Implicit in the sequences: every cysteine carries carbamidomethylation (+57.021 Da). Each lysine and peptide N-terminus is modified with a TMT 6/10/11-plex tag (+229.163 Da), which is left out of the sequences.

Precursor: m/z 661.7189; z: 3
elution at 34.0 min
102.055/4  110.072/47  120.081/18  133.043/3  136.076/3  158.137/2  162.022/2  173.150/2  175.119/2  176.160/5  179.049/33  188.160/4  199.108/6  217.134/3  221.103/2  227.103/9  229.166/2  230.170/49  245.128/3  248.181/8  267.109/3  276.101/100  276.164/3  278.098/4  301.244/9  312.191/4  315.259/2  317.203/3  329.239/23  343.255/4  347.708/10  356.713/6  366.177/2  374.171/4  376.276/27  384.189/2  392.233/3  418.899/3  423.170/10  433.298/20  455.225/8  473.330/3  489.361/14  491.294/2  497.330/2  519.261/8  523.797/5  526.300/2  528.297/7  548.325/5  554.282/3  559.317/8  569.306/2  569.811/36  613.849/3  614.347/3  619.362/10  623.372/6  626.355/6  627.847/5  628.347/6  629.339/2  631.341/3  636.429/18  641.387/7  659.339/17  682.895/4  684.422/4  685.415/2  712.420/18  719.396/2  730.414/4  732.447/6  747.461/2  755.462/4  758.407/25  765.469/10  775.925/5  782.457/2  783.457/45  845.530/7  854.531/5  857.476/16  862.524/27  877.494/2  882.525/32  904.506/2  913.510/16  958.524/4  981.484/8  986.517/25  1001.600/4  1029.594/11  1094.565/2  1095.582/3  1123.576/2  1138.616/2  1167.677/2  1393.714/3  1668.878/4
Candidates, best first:
- SSDKFDIIADGK | 99%
PTMs: only the fixed ones; Theoretical neutral mass: 1982.1293 Da; Precursor mass error: +2.8 ppm; Share of listed intensity explained: 22%; Protein match: Titin (TTN, Q8WZ42); Observed mass: 1982.135 Da
Interpreted peaks: {"cleaved tag": 230.170, "b_6++": 569.811, "y_1": 376.276, "y_2": 433.298, "immonium F": 120.081, "y_4": 619.362, "b_3": 519.261, "y_6": 845.530, "b_7++": 626.355, "y_5": 732.447, "y_3": 548.325, "b_10++": 775.925, "b_8++": 682.895, "b_1": 317.203, "b_6": 1138.616}

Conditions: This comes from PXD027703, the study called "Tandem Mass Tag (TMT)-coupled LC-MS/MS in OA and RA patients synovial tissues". The sample was sourced from Homo sapiens. Recorded for this sample: run type: fraction series; material: synovial tissue; mixed groups: rheumatoid arthritis pools and osteoarthritis pools; extract: high pH reversed-phase peptide fraction. Proteolysis was carried out with trypsin. Spectra were acquired by HCD fragmentation; the instrument was Q Exactive.